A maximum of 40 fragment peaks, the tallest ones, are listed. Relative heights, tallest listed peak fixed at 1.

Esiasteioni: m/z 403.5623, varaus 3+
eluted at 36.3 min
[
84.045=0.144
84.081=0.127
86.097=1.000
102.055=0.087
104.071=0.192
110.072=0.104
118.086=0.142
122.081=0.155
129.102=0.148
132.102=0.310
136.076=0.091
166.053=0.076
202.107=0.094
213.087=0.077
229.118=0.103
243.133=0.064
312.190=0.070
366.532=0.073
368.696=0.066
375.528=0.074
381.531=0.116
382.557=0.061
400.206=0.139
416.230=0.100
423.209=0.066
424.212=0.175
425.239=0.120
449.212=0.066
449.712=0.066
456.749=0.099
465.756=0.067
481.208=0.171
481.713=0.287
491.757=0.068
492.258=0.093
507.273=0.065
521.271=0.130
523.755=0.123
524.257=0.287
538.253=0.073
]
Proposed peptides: {"REHANKLIEV": "probable"}
Modifications: none
Elemental formula: C52H89N17O16
Calculated monoisotopic mass: 1207.6673 Da
Explained intensity: 37%
Bond coverage: 4 of 9
Taxon: Homo sapiens
Neutral mass: 1207.665 Da
Peak assignments: immonium L/I = 86.097 | immonium E-H2O = 84.045 | y1 = 118.086 | immonium K-NH3 = 84.081 | b7^2 = 425.239 | immonium H = 110.072 | y2-H2O = 229.118 | b7-H2O^2 = 416.230 | immonium E = 102.055 | b3 = 423.209 | b6^2 = 368.696

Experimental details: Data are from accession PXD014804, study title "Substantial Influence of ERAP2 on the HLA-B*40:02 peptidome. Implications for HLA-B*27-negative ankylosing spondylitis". The sample was obtained from Homo sapiens. The sample: strain: HMy2.C1R transfected with HLA-B*40:02; material: B lymphoblastoid cells; extract: HLA class I-bound peptides (W6/32 immunoaffinity, acid elution). The experiment did not involve protease digestion of the sample. MS2 spectra: HCD, acquired on Q Exactive.